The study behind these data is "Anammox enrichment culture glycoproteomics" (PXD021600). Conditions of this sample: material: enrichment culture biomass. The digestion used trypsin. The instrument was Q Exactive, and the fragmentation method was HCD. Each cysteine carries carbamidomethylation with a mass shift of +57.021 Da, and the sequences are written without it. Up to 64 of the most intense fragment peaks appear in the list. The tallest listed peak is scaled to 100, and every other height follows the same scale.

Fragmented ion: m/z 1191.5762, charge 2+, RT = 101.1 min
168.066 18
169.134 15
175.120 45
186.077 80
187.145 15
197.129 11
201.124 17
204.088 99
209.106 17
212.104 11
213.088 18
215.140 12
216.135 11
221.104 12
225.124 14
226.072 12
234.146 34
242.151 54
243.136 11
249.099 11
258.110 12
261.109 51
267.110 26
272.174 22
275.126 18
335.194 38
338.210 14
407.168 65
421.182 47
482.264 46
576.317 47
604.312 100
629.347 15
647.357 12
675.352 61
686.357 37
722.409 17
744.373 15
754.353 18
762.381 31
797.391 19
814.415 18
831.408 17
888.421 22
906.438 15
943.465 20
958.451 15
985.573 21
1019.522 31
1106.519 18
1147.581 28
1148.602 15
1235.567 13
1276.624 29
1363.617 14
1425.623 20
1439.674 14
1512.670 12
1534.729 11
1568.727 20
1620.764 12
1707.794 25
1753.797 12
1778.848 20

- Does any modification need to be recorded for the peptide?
  Yes, modified as follows: cyclisation to pyroglutamate on the N-terminus.

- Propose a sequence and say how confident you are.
  [Gln->pyro-Glu]-QIIEHASSGIQEYEQGFFTSK
Reliability: almost certain

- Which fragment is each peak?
    197.129 a2
  209.106 int(HA)
  215.140 int(IE-CO)
  216.135 y2-H2O
  225.124 b2
  234.146 y2
  242.151 int(IQ)
  243.136 int(IE)
  249.099 int(EH-H2O)
  258.110 int(QE)
  267.110 int(EH)
  335.194 y3
  338.210 b3
  482.264 y4
  576.317 a5
  604.312 b5
  647.357 a6
  675.352 b6
  686.357 y6
  744.373 b7-H2O
  762.381 b7
  797.391 y7-NH3
  814.415 y7
  831.408 b8-H2O
  888.421 b9-H2O
  906.438 b9
  943.465 y8
  958.451 y17++
  1019.522 b10
  1106.519 y9
  1147.581 b11
  1235.567 y10
  1276.624 b12
  1363.617 y11
  1568.727 b14
  1620.764 y14
  1707.794 y15
  1778.848 y16

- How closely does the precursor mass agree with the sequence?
  Using the theoretical m/z of 1191.5661, one obtains an error of +8.5 ppm.

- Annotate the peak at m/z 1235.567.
  The peak at m/z 1235.567 is the ion y10, which here means the last 10 residues (EYEQGFFTSK), charge 1+.